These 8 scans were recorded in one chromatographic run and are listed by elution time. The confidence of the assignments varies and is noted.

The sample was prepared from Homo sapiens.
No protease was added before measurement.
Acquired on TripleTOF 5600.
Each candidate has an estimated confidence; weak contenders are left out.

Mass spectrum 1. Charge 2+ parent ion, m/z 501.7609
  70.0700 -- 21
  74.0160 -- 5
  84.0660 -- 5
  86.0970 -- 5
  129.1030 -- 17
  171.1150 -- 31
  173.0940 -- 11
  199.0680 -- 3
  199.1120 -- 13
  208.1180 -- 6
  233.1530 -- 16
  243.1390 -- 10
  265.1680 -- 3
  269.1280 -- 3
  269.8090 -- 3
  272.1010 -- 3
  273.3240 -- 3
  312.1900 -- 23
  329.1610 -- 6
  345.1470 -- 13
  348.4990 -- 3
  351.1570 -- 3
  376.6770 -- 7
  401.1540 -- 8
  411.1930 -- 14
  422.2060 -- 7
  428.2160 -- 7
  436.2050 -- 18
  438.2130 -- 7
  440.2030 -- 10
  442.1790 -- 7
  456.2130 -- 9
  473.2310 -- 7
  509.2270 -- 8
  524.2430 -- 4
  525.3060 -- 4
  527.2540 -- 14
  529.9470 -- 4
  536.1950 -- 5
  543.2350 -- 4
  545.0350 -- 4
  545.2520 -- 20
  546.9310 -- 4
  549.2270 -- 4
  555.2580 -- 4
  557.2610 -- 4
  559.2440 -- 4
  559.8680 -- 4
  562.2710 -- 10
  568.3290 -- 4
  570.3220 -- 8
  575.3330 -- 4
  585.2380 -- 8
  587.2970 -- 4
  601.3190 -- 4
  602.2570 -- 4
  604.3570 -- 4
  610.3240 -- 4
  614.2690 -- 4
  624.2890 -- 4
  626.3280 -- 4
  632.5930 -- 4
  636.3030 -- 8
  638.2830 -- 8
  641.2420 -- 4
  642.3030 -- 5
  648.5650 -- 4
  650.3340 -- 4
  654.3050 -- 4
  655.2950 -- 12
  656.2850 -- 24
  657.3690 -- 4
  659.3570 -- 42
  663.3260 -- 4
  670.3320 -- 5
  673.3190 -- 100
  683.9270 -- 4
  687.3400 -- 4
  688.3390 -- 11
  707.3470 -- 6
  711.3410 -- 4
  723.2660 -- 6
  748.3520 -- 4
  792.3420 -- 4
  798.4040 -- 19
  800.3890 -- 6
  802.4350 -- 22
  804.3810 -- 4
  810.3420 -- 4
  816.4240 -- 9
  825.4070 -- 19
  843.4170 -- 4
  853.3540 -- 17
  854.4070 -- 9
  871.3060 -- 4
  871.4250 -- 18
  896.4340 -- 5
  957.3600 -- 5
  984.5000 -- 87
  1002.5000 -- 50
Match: AEKSEQPTL
Conf.: 0.75
Other candidates: other (confidence 0.25)
Annotation: {"233.1530": "y_2", "587.2970": "y_5", "802.4350": "y_7", "545.2520": "b_5", "673.3190": "b_6", "871.4250": "b_8", "436.2050": "b_8 2+", "312.1900": "y_3-H2O", "527.2540": "b_5-H2O", "655.2950": "b_6-H2O", "656.2850": "b_6-NH3", "376.6770": "b_7-H2O 2+", "854.4070": "b_8-NH3", "173.0940": "a_2", "456.2130": "int EQPT", "86.0970": "imm L/I"}

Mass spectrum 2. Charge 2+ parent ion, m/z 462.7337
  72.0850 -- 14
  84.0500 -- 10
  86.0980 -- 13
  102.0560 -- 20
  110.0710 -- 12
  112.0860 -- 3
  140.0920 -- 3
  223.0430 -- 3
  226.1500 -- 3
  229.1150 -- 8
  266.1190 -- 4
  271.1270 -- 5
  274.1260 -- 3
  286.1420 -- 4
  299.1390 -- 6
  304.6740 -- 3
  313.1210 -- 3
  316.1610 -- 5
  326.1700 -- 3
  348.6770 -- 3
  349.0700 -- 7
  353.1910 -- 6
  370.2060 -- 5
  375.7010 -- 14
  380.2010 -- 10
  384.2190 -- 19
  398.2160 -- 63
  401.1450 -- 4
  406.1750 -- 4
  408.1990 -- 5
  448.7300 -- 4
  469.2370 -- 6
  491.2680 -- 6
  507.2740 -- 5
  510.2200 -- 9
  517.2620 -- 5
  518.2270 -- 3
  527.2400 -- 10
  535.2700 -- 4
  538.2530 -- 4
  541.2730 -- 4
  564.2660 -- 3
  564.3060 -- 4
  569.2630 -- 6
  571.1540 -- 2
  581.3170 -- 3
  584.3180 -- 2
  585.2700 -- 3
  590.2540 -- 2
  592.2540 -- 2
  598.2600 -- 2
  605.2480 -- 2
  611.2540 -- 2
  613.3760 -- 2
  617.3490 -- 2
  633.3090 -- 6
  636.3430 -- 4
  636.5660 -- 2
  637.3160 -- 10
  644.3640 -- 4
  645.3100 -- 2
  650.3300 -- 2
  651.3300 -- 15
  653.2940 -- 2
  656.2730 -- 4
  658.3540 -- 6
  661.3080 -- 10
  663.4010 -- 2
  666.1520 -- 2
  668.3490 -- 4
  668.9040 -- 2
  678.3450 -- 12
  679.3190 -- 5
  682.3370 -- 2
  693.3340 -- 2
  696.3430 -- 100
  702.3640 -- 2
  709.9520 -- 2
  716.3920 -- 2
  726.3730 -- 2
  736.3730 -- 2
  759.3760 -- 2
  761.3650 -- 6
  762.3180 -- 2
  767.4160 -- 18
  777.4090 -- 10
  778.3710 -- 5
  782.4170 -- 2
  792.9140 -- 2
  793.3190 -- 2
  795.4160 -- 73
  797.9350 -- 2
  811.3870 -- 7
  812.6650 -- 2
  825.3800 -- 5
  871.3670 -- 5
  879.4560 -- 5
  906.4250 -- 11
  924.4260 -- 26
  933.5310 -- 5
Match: unidentified

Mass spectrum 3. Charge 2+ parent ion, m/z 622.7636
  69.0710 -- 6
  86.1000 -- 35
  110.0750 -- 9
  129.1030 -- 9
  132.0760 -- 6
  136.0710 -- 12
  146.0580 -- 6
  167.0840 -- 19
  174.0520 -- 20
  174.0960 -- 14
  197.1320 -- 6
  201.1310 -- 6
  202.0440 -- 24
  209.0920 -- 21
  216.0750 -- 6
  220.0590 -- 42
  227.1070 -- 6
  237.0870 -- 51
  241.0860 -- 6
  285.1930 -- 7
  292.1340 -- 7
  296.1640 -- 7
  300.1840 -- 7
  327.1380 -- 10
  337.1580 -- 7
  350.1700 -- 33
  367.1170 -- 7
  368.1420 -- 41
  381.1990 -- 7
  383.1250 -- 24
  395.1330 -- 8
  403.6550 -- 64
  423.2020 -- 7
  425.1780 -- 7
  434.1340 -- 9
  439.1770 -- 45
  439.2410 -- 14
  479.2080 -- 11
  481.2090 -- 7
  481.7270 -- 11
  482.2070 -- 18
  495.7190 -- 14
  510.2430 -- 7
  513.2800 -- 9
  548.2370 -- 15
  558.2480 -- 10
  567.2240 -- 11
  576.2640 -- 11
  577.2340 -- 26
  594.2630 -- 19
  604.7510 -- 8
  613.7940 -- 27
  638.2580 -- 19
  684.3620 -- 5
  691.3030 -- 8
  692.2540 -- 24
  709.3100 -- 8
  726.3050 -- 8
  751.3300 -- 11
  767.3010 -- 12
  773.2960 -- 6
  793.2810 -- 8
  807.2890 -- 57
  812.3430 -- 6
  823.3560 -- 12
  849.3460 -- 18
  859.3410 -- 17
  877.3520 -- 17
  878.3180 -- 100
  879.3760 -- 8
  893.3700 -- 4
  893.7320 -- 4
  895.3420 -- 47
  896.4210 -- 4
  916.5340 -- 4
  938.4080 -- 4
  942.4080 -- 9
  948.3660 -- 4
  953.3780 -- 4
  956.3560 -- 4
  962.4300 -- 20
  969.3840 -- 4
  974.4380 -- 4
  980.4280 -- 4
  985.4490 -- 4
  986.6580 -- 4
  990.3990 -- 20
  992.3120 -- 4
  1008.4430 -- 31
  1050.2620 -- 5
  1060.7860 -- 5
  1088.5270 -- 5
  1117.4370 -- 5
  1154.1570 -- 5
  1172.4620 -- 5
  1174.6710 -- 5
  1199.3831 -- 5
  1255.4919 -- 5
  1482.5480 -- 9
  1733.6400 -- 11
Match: no peptide assigned

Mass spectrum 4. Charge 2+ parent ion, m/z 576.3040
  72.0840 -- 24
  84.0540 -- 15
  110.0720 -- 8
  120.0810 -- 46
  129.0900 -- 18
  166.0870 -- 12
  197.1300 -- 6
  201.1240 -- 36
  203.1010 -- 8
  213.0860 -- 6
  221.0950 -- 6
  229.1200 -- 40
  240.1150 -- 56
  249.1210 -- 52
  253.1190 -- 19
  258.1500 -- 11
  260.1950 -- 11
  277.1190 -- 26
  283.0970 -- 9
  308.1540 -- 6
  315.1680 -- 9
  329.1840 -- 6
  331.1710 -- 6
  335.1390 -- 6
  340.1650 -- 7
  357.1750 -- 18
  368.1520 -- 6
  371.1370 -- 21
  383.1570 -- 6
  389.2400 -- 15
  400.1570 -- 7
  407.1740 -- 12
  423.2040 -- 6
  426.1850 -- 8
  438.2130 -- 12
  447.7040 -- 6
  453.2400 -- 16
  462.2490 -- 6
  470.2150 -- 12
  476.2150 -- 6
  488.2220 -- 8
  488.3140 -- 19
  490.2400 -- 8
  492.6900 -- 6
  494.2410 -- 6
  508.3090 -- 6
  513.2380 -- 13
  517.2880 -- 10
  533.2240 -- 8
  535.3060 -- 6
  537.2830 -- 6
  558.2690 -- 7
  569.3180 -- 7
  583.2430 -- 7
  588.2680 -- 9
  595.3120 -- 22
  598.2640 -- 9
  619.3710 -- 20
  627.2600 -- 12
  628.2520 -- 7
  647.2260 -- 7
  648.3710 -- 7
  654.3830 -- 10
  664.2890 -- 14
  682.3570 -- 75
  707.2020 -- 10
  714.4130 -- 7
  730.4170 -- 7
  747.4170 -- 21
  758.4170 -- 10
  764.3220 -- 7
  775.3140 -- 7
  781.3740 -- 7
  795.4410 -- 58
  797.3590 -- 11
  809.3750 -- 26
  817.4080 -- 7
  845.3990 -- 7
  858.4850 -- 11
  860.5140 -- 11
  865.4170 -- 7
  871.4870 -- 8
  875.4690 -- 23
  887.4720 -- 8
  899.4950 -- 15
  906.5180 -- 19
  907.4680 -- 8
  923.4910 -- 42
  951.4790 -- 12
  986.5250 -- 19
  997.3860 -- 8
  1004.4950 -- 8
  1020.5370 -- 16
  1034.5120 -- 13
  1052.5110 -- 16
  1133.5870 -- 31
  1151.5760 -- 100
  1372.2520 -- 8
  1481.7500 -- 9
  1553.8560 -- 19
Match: VEQLSSRVSF
Conf.: 0.90
Bond coverage: 6 of 9
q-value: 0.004
Source protein: Glucocorticoid-induced transcript 1 protein (GLCCI1, Q86VQ1)
Protein's organism: Homo sapiens
Residues the ladder does not order: V1-E2, S6-V8
Annotation: {"166.0870": "y_1", "253.1190": "y_2", "595.3120": "y_5", "682.3570": "y_6", "795.4410": "y_7", "923.4910": "y_8", "462.2490": "y_8 2+", "229.1200": "b_2", "357.1750": "b_3", "899.4950": "b_8", "986.5250": "b_9", "1034.5120": "y_9-H2O", "453.2400": "b_4-NH3", "201.1240": "a_2", "329.1840": "a_3", "331.1710": "int SSR", "120.0810": "imm F"}

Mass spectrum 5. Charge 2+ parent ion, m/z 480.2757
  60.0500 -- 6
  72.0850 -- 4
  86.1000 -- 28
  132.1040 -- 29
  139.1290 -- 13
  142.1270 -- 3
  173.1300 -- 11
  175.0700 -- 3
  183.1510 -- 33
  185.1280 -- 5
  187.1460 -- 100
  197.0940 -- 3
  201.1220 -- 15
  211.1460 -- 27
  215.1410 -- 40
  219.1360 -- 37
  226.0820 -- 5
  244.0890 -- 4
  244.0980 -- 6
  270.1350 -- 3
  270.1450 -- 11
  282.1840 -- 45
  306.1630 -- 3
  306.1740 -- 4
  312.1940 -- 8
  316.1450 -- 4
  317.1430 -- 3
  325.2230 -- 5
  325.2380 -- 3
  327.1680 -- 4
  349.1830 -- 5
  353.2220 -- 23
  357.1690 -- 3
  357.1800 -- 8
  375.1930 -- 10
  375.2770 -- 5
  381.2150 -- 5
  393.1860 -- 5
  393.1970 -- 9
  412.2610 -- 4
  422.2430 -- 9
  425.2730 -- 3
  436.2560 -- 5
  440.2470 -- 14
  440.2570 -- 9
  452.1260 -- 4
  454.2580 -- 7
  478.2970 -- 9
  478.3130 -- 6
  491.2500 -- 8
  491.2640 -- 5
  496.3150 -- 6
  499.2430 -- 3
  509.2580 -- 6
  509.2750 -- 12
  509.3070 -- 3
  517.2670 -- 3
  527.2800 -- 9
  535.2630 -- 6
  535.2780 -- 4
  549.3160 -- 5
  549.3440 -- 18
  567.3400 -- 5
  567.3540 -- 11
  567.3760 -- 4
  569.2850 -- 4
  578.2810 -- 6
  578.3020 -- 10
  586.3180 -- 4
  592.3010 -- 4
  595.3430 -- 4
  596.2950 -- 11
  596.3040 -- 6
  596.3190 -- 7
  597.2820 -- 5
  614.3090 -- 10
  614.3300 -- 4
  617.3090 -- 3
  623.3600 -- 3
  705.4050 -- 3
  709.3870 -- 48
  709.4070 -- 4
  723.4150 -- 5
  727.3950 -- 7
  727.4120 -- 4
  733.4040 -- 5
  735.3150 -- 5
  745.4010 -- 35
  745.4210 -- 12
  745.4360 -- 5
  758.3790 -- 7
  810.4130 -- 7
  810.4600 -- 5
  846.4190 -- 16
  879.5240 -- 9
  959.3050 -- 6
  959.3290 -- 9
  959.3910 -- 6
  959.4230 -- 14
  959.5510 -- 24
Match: TLPIAASSSL
Conf.: 0.98
Bond coverage: 8 of 9
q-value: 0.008
Source protein: Superkiller complex protein 8 (SKIC8, Q9GZS3)
Protein's organism: Homo sapiens
Residues the ladder does not order: T1-L2
Annotation: {"132.1040": "y_1", "219.1360": "y_2", "306.1630": "y_3", "393.1970": "y_4", "535.2780": "y_6", "745.4010": "y_8", "215.1410": "b_2", "312.1940": "b_3", "425.2730": "b_4", "496.3150": "b_5", "567.3540": "b_6", "201.1220": "y_2-H2O", "375.1930": "y_4-H2O", "517.2670": "y_6-H2O", "727.3950": "y_8-H2O", "478.2970": "b_5-H2O", "549.3440": "b_6-H2O", "723.4150": "b_8-H2O", "187.1460": "a_2", "959.5510": "precursor", "282.1840": "int PIA", "353.2220": "int PIAA", "440.2570": "int PIAAS"}

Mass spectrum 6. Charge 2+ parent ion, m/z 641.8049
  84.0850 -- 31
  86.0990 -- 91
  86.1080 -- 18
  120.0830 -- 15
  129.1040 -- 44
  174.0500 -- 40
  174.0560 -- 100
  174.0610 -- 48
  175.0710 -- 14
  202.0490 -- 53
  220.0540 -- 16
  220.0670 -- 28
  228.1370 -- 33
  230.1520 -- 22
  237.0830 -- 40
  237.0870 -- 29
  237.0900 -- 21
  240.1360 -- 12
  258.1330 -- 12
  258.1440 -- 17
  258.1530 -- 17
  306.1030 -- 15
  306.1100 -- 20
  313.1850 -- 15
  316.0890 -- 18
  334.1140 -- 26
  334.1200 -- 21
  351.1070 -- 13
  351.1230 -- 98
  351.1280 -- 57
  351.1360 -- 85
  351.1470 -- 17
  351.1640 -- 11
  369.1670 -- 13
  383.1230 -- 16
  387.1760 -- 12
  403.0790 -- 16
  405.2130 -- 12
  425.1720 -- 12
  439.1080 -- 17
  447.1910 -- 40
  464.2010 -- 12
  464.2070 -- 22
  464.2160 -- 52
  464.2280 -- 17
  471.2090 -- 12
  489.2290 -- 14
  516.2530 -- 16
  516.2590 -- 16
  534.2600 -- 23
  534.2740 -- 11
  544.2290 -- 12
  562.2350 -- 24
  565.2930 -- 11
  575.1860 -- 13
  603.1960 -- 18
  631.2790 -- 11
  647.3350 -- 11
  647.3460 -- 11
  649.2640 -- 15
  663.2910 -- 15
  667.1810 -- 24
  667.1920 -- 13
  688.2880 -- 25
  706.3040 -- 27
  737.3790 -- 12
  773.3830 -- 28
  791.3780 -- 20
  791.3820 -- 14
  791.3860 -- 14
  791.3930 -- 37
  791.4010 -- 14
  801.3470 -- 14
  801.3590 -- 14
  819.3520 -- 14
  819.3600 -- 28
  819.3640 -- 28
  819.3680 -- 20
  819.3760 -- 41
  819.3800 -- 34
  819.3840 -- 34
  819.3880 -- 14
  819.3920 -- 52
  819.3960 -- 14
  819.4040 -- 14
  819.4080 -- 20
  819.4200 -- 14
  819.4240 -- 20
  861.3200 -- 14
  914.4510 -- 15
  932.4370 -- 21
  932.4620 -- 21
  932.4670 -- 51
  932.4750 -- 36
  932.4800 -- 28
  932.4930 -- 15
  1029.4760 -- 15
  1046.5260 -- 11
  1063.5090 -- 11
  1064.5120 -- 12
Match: unassigned

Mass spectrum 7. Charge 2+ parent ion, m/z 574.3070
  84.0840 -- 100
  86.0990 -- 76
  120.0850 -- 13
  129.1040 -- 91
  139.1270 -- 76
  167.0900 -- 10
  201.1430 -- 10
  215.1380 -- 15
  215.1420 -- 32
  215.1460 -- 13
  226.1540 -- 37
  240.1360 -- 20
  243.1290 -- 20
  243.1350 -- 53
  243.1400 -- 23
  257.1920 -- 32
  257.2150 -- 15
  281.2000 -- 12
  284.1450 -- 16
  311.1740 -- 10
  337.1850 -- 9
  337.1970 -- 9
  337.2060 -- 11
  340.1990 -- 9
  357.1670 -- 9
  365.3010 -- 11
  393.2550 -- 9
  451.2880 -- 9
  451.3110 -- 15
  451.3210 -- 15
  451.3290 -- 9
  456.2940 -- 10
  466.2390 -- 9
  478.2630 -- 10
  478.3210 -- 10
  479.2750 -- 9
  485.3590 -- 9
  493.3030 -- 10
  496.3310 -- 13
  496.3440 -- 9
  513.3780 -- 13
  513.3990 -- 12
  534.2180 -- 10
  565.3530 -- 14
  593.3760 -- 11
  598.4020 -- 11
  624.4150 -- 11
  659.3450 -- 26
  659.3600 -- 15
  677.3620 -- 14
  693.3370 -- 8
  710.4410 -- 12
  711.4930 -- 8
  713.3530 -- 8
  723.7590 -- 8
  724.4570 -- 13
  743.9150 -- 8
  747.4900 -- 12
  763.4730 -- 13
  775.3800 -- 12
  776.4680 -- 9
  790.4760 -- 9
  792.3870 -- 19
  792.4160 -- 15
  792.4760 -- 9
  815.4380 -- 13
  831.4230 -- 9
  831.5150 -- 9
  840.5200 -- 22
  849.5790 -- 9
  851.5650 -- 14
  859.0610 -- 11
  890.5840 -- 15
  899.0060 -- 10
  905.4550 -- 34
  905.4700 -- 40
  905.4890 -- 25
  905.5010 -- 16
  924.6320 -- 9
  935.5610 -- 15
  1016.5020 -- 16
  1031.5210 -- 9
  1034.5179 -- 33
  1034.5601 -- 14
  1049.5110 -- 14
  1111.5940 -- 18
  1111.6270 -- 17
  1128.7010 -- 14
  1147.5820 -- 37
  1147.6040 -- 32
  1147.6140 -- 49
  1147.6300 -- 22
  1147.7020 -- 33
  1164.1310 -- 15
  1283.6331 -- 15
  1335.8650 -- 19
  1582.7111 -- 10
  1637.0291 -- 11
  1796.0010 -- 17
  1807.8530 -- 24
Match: not identified

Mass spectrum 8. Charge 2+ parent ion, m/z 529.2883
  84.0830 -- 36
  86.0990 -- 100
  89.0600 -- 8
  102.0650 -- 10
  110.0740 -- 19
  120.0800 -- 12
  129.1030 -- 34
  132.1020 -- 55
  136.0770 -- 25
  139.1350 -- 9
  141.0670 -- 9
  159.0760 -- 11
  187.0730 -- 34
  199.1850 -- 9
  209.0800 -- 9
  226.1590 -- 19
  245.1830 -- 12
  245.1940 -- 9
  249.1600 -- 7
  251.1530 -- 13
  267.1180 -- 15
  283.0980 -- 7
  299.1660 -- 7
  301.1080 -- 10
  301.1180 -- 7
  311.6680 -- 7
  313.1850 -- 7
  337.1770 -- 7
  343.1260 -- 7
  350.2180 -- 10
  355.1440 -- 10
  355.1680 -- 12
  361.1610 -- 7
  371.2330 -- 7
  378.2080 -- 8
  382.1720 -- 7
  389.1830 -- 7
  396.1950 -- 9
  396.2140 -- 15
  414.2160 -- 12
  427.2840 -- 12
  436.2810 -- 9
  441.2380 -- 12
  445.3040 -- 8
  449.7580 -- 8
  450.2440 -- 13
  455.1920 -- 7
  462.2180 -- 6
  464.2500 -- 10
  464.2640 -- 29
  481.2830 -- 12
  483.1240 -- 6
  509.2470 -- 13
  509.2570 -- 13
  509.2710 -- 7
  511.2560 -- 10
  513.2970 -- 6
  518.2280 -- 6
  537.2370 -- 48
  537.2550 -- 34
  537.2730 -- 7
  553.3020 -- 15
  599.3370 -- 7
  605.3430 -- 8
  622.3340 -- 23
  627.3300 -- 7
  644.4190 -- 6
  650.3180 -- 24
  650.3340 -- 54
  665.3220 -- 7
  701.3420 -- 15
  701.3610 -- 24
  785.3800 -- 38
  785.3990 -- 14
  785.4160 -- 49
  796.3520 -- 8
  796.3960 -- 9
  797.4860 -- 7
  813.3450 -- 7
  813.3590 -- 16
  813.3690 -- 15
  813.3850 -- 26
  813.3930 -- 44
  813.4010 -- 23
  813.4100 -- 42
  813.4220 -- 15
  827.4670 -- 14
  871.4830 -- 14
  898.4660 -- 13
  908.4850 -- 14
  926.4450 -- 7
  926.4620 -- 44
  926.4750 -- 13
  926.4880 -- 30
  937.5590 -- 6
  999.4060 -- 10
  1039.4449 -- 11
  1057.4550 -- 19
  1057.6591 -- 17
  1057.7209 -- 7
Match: GENVHIYLI
Conf.: 0.80
Other candidates: other (confidence 0.20)
Annotation: {"132.1020": "y_1", "245.1830": "y_2", "187.0730": "b_2", "301.1180": "b_3", "537.2370": "b_5", "650.3180": "b_6", "813.3850": "b_7", "926.4750": "b_8", "382.1720": "b_4-H2O", "796.3520": "b_7-NH3", "159.0760": "a_2", "509.2470": "a_5", "622.3340": "a_6", "350.2180": "int VHI", "414.2160": "int HIY", "464.2640": "int NVHI", "86.0990": "imm L/I", "110.0740": "imm H", "136.0770": "imm Y"}